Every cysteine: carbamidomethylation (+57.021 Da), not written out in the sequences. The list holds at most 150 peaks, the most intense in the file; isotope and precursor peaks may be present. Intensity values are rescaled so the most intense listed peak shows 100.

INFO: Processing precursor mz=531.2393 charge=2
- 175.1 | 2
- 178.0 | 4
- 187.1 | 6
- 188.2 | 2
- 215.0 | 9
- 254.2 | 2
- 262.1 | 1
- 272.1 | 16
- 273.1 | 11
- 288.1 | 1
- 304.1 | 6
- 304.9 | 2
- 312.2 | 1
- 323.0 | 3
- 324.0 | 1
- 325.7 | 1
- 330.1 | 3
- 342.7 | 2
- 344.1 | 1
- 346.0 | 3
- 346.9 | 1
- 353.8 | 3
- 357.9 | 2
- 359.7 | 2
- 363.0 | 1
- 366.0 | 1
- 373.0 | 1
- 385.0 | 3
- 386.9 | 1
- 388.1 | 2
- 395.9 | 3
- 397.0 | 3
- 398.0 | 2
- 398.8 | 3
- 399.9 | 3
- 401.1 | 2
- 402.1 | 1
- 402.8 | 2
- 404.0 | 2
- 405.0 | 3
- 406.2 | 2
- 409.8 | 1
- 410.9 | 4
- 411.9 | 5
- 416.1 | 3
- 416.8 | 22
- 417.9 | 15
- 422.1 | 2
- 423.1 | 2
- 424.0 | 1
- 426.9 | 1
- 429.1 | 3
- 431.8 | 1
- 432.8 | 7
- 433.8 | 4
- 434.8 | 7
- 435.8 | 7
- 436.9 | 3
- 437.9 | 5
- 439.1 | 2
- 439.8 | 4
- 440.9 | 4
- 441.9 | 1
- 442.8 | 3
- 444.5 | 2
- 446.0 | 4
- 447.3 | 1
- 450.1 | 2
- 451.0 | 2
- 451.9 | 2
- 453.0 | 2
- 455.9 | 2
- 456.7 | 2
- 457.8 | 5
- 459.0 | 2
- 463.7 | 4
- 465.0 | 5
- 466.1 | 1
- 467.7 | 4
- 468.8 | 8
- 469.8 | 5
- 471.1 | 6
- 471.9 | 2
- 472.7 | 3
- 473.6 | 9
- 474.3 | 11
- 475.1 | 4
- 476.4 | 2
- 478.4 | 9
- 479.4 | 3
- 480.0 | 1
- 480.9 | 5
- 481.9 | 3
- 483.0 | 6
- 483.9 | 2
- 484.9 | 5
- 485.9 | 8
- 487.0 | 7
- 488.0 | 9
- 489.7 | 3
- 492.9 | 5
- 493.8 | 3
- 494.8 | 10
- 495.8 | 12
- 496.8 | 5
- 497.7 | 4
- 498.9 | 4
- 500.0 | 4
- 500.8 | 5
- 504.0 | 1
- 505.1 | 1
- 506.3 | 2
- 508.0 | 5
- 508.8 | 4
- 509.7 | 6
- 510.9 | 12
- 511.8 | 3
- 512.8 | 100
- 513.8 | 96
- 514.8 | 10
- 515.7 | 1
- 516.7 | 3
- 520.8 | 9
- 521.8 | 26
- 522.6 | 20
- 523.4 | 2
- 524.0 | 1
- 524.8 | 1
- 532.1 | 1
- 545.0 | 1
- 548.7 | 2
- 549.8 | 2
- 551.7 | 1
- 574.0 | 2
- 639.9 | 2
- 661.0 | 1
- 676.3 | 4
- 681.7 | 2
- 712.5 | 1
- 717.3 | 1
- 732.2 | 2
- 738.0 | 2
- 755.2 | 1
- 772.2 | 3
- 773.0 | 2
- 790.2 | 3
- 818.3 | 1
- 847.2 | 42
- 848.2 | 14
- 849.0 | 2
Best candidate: TIDDESEPR, 90%
Modified residues: none; Chemical formula: C42H68N12O20; Calculated mass: 1060.4673 Da; Intensity explained: 13%; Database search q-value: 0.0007; From protein: Uncharacterized protein (PIBRA_LOCUS140, A0A9P0SFY7); Protein positions: 158-166; Measured neutral mass: 1060.464 Da; Stretches of unproven order: T1-I2, D4-E5, S6-E7
Labelled peaks: 175.1 [y(1)], 272.1 [y(2)], 488.0 [y(4)], 732.2 [y(6)], 847.2 [y(7)], 215.0 [b(2)], 330.1 [b(3)], 574.0 [b(5)], 790.2 [b(7)], 772.2 [b(7)-H2O], 187.1 [a(2)], 848.2 [y(7) iso1]

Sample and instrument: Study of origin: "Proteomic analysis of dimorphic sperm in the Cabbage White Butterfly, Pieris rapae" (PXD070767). Species of origin: Pieris rapae rapae. Conditions of this sample: health: wild-caught adult male. Protein cleavage by trypsin. The mass spectrometer used was Orbitrap Fusion Lumos, with CID as the fragmentation method. Expect fragment mass errors of up to 0.5 m/z.